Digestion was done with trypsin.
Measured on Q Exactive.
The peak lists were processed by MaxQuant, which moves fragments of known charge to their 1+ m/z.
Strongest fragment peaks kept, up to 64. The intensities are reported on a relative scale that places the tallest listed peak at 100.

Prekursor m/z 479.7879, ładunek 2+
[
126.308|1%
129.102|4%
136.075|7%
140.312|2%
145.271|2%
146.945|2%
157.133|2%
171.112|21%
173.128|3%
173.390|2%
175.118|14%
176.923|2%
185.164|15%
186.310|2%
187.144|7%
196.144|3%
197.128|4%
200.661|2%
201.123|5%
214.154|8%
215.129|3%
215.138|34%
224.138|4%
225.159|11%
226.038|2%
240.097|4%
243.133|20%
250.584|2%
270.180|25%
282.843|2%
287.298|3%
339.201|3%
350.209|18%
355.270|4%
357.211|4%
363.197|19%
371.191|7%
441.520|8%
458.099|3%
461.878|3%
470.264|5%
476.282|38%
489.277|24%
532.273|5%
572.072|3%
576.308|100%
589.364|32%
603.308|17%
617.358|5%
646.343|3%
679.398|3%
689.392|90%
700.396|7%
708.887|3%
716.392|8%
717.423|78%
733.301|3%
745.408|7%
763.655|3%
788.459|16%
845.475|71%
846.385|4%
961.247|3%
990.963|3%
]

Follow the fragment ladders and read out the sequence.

Precursor m/z 479.7879, charge 2+, neutral mass 957.561 Da.

y series, C-terminal residue first, counted from water plus a proton (19.018):
y1 175.118: +156.100 = R
y? 489.277: +314.159 = a gap (could be K + W, in either order)
y? 576.308: +87.031 = S
y? 689.392: +113.084 = L/I
y? 788.459: +99.067 = V
y? 845.475: +57.016 = G
Subtract the last y ion from the whole peptide (MH+): 113.09 = L/I

Here is the b series, read from the N-terminus and starting from a proton (1.007):
b2 171.112: +170.105 = a gap (could be A + V, or G + L/I, in either order)
b3 270.180: +99.068 = V

Together the steps give LGVLS{314.159}R, with each open stretch written as its mass. Leu and Ile weigh the same, so both are written L.

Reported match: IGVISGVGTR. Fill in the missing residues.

314.159 Da is GVGT, whose residues add up to 314.159.
Peptide mass: 957.561 Da (calculated).

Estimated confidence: 0.99
Fragment ions:
175.118	y1+
489.277	y5+
576.308	y6+
689.392	y7+
788.459	y8+
845.475	y9+
171.112	b2+
270.180	b3+
173.128	int IS-CO
201.123	int IS
357.211	int GVIS